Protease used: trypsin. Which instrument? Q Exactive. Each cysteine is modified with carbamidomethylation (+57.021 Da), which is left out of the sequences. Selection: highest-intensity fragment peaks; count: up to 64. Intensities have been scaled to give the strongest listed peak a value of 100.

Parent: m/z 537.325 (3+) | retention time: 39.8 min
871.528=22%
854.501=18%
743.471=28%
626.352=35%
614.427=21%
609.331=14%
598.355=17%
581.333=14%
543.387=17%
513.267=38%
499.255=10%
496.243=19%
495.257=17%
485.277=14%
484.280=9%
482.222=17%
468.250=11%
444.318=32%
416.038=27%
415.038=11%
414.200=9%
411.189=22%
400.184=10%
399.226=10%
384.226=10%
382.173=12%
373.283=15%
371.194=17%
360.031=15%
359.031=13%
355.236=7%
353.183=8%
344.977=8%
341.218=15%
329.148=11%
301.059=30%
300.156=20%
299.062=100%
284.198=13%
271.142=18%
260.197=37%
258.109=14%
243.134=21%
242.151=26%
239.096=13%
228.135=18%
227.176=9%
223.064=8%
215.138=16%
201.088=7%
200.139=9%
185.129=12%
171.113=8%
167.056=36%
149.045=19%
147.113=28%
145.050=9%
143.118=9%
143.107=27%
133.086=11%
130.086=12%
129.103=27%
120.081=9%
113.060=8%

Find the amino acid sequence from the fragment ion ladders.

Since the precursor at m/z 537.325 has charge 3+, its neutral mass is 1608.953 Da.

The y ladder begins at 19.018 (water plus a proton) and is read from the C-terminus:
y1 147.113: +128.095 = K
y2 260.197: +113.084 = L/I
y3 373.283: +113.086 = L/I
y4 444.318: +71.035 = A
y5 543.387: +99.069 = V
y6 614.427: +71.040 = A
y7 743.471: +129.044 = E
y8 871.528: +128.057 = Q
Final y -> MH+: 738.43 = a gap, left open

Here is the b series, read from the N-terminus and starting from a proton (1.007):
b2 243.134: +242.127 = possibly E + L/I, or K + N
b3 300.156: +57.022 = G
b4 399.226: +99.070 = V
b5 513.267: +114.041 = N
b6 626.352: +113.085 = L/I

Joining the ladders at b 626.352 and y 871.528: 113.09 = L/I

From these steps alone: (242.127 Da)GVNLLQEAVALLK. Mass does not tell L from I, so L stands for either.

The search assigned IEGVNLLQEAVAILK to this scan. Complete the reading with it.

242.127 = IE (calculated 242.127)
Whole peptide: calculated 1608.945 Da, measured 1608.953.

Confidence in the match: 99%
Matched peaks:
| m/z | ion |
|---|---|
| 147.113 | y1+ |
| 260.197 | y2+ |
| 373.283 | y3+ |
| 444.318 | y4+ |
| 543.387 | y5+ |
| 614.427 | y6+ |
| 743.471 | y7+ |
| 871.528 | y8+ |
| 243.134 | b2+ |
| 300.156 | b3+ |
| 399.226 | b4+ |
| 513.267 | b5+ |
| 626.352 | b6+ |
| 129.103 | y1-H2O+ |
| 130.086 | y1-NH3+ |
| 854.501 | y8-NH3+ |
| 495.257 | b5-H2O+ |
| 496.243 | b5-NH3+ |
| 609.331 | b6-NH3+ |
| 215.138 | a2+ |
| 485.277 | a5+ |
| 598.355 | a6+ |
| 242.151 | internal-AVA |
| 271.142 | internal-GVN |
| 284.198 | internal-VAI |
| 329.148 | internal-QEA |
| 341.218 | internal-NLL |
| 353.183 | internal-LQE-H2O |
| 355.236 | internal-LLQ |
| 371.194 | internal-LQE |
| 384.226 | internal-GVNL |
| 400.184 | internal-EGVN |
| 484.280 | internal-LLQE |